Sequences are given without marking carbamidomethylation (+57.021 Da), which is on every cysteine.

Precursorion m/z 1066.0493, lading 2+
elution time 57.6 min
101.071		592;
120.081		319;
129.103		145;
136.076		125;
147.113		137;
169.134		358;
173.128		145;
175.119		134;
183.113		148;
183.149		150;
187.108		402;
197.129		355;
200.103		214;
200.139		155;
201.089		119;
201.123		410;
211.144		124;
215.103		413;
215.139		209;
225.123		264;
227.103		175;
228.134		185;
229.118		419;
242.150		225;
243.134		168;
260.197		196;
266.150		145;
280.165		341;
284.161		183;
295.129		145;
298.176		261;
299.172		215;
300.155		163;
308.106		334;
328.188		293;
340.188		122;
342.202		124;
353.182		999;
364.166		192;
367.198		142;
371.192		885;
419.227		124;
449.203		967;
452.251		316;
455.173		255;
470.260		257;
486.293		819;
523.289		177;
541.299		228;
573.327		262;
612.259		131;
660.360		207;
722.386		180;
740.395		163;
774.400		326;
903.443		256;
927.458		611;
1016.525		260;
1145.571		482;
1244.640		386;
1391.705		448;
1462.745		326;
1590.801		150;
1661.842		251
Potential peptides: {"ELQVAQAFVELENSSPELK": "99%"}
Modified residues: none
Formula: C94H151N23O33
Mass error: -0.2 ppm
Share of listed intensity explained: 63%
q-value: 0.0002
Protein: Small ribosomal subunit protein eS7A (RPS7A, P26786)
Taxon: Saccharomyces cerevisiae
Neutral mass: 2130.084 Da
Termini: one end was not made by the enzyme
Fragment assignments: 353.182 b3-18, 371.192 b3, 486.293 y4, 101.071 immonium Q, 1145.571 y10, 1391.705 y12, 229.118 internal VE, 201.123 internal VE-28, 1244.640 y11, 774.400 y7, 1462.745 y13, 120.081 immonium F, 452.251 b4-18, 225.123 b2-18, 573.327 y5, 1016.525 y9, 470.260 b4, 903.443 y8, 1661.842 y15, 541.299 b5, 242.150 internal LQ, 299.172 internal QVA, 200.103 internal AQ, 215.139 a2, 660.360 y6, 260.197 y2, 228.134 internal QV, 722.386 b7-18, 523.289 b5-18, 227.103 internal PE, 243.134 b2, 740.395 b7, 200.139 internal QV-28, 1590.801 y14, 129.103 y1-18, 147.113 y1, 342.202 internal VEL, 340.188 internal PEL

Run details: The sample derives from Saccharomyces cerevisiae. Conditions of this sample: material: affinity-purified protein complexes from cell lysate; medium: YPD rich medium; time: grown to OD600 1.0; extract: anti-FLAG or IgG bead affinity purification, on-bead trypsin digest. The protein sample was treated with trypsin for digestion. Instrument: Q Exactive HF (fragmentation by HCD).